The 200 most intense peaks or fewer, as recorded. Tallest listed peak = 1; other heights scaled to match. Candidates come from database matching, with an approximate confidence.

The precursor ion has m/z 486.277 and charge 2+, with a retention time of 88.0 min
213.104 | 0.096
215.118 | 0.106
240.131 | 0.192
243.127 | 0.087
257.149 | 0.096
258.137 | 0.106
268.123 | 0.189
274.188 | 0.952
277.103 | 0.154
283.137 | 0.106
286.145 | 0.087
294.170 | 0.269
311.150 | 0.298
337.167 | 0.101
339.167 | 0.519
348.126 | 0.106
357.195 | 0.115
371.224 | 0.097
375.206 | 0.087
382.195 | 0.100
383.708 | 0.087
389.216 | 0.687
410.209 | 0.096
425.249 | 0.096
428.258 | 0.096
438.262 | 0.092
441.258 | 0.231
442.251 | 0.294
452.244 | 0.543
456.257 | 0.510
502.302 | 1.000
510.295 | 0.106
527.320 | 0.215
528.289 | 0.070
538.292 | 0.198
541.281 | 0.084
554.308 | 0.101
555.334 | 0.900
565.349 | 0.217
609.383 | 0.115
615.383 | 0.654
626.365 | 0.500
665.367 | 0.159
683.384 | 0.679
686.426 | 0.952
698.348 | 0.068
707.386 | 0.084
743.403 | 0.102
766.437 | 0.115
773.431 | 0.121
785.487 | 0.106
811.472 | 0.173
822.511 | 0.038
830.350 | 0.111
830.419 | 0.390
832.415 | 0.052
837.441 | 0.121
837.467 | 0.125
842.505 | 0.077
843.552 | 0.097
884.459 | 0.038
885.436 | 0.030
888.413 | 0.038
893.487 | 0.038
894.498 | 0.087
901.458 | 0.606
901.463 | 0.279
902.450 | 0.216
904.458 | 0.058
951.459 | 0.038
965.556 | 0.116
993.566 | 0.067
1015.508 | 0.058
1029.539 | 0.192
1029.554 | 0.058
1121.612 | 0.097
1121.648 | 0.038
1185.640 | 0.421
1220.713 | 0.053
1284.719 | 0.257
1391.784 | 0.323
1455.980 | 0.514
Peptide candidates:
- EGVALIDVR, very likely, 90%
Chemical formula: C42H74N12O14 | Calculated mass: 970.5447 Da | Share of listed intensity explained: 31% | Cleavages seen: 7 of 8 | Protein match: Thiosulfate sulfurtransferase/rhodanese-like domain-containing protein 3 (tstd3.L, A0A1L8G905) | Residues: 68-76 | Measured neutral mass: 970.539 Da
Matched peaks:
y2 +VR 274.188
y3 +D 389.216
y4 +I 502.302
y5 +L 615.383
y6 +A 686.426
y7 +V 785.487
y8 +G 842.505
b3 +EGV 286.145
b4-H2O 339.167
b5-H2O 452.244

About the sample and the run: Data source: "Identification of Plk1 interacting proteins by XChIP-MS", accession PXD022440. The sample analysed here came from Xenopus laevis. The sample: material: chromatin immunoprecipitate from sperm nuclei replicated in egg extract; extract: formaldehyde cross-linked chromatin immunoprecipitation, in-gel tryptic digest. enzyme=trypsin. Which instrument? TripleTOF 4600.